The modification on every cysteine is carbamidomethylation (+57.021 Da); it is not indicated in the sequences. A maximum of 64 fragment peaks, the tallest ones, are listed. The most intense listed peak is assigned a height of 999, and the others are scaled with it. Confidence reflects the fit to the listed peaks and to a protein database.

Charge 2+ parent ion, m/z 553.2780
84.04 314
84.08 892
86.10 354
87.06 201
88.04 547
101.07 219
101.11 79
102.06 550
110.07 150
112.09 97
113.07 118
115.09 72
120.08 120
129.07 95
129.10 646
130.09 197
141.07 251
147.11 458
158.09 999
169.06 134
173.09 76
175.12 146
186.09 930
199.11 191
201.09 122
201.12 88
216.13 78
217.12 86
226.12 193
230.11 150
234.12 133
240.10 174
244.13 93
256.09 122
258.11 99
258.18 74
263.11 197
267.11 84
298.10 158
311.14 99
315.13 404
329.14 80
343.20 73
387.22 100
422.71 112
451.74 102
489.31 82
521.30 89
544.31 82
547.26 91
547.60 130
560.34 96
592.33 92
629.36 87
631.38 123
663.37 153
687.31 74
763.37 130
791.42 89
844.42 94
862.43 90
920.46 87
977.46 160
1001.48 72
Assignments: 147.11 = y1 +K; 763.37 = y6; 862.43 = y7 +V; 977.46 = y8 +D; 244.13 = b2 +KD; 343.20 = b3 +V; 129.10 = y1-H2O; 130.09 = y1-NH3; 844.42 = y7-H2O; 422.71 = y7-H2O(2+); 226.12 = b2-H2O; 101.11 = a1; 216.13 = a2; 84.04 = immonium E-H2O; 84.08 = immonium K-NH3; 88.04 = immonium D; 101.07 = immonium Q; 102.06 = immonium E
Top candidate: KDVVEQMEK
Estimated confidence: about even

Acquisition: Species sampled: Mus musculus. Recorded for this sample: strain: B16F10; material: cells; genotype: stable expression of TurboID-MFN2; extract: streptavidin pull-down of biotinylated proteins. Peptides were generated by digestion with trypsin. Acquisition details: instrument Q Exactive, fragmentation HCD.